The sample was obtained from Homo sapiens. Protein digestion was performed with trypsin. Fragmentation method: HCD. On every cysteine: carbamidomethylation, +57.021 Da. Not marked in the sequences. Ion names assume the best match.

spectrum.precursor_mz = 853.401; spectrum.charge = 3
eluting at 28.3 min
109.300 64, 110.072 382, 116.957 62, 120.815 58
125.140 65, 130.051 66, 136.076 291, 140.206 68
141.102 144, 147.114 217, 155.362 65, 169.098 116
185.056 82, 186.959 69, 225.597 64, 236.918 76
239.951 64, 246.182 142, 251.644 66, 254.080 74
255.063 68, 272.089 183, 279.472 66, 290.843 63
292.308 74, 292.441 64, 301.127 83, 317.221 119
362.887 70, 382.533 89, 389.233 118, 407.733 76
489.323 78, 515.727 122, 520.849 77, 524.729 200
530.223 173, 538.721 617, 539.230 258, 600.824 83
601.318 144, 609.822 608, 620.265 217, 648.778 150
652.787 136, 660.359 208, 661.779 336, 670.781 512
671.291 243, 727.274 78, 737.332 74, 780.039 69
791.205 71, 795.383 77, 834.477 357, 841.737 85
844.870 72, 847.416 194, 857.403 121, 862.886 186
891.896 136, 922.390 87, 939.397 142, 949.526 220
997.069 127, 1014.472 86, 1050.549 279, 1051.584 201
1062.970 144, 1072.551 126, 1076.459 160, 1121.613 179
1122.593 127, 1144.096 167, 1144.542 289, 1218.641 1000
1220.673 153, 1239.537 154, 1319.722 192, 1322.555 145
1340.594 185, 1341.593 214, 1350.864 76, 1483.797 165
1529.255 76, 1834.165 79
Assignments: 110.072 Imm-H, 130.051 a1, 136.076 Imm-Y, 141.102 int. PA-CO, 147.114 y1, 169.098 int. PA, 246.182 y2, 254.080 b2-H2O, 255.063 b2-NH3, 272.089 b2, 317.221 y3, 389.233 y7 2+, 530.223 b10-NH3 2+, 538.721 b10 2+, 600.824 y12-H2O 2+, 601.318 y12-NH3 2+, 609.822 y12 2+, 620.265 b11 2+, 660.359 y13 2+, 661.779 b12-H2O 2+, 670.781 b12 2+, 834.477 y8, 847.416 parent-H2O 3+, 939.397 b9, 1050.549 y10, 1062.970 b20-H2O 2+, 1076.459 b10, 1218.641 y12, 1322.555 b12-H2O
Suggested sequence: (+42.01)-DNGDGTHTVHYTPATDGPYTVAVK
Confidence in the match: 0.90
Other candidates: none found
Modified residues: acetylation on the N-terminus | Formula: C111H164N30O40 | Theoretical neutral mass: 2557.1721 Da | Bonds covered: 11 of 23 | Protein match: Filamin-C (FLNC, Q14315) | Location: 1495-1518 | Precursor neutral mass: 2557.181 Da | Order not shown by the fragments: D1-N2, G3-V9, P13-A14, T15-D16, P18-V21